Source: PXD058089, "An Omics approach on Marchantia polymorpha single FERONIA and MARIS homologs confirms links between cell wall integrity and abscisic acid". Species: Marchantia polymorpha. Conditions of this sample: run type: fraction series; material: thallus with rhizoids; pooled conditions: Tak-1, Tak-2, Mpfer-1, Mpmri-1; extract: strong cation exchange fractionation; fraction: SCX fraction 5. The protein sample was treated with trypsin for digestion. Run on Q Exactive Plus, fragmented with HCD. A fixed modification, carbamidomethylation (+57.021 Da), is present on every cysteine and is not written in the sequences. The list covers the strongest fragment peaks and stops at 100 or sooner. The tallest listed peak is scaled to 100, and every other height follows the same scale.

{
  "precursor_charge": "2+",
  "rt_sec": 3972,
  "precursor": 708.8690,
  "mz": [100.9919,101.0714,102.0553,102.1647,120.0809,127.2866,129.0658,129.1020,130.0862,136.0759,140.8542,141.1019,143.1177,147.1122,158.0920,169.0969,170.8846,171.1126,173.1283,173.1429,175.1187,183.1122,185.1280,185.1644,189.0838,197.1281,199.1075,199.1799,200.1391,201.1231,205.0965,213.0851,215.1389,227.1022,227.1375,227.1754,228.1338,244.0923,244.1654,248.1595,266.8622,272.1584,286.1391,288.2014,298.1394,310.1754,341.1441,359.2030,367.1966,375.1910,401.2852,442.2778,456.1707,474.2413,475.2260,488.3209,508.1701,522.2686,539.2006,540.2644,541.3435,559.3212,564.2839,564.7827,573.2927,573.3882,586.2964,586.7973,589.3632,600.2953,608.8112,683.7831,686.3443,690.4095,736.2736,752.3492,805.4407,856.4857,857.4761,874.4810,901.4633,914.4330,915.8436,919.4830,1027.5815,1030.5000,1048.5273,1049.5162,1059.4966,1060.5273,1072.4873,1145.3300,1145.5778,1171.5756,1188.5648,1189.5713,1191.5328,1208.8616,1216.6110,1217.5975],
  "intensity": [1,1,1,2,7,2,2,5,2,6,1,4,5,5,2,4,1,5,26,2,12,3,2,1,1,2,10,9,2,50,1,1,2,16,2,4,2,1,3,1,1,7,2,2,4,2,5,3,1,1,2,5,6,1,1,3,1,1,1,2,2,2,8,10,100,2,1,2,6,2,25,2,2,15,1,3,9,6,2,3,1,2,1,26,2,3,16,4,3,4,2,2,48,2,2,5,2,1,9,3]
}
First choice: SLAPENDTTSLLR
ID confidence: secure
Other possibilities: -
Elemental formula: C59H101N17O23
Calculated monoisotopic mass: 1415.7256 Da
Precursor mass error: -1.5 ppm
Matched intensity: 75%
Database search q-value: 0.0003
Measured neutral mass: 1415.723 Da
Ion assignments: 102.0553 -> imm(E); 141.1019 -> AP-CO internal; 158.0920 -> y1-NH3+; 169.0969 -> AP internal; 173.1283 -> a2+; 175.1187 -> y1+; 183.1122 -> b2-H2O+; 185.1280 -> LA internal; 199.1075 -> PE-CO internal; 199.1799 -> LL-CO internal; 201.1231 -> b2+; 227.1022 -> PE internal; 227.1754 -> LL internal; 244.0923 -> EN internal; 244.1654 -> a3+; 272.1584 -> b3+; 288.2014 -> y2+; 298.1394 -> APE internal; 341.1441 -> PEN internal; 401.2852 -> y3+; 456.1707 -> PEND internal; 488.3209 -> y4+; 564.2839 -> y10-H2O++; 564.7827 -> y10-NH3++; 573.2927 -> y10++; 589.3632 -> y5+; 600.2953 -> y11-NH3++; 608.8112 -> y11++; 690.4095 -> y6+; 805.4407 -> y7+; 901.4633 -> y8-H2O+; 919.4830 -> y8+; 1048.5273 -> y9+; 1145.5778 -> y10+; 1216.6110 -> y11+